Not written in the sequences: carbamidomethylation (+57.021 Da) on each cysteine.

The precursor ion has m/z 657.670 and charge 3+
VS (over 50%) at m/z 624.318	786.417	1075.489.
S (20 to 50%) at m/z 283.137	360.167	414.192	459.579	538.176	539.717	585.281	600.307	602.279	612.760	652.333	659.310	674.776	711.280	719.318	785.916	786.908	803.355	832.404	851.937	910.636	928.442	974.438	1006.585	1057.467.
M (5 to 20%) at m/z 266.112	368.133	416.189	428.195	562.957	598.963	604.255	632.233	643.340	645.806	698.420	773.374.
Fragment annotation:
698.420 → y6
785.916 → y14^2
Best match: TPAMPFASYGLHHTSLLK, probability 0.60

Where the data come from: Recorded for this sample: organism: Macaca fascicularis; material: sperm. Enzyme: trypsin. The mass spectrometer used for acquisition was timsTOF Pro.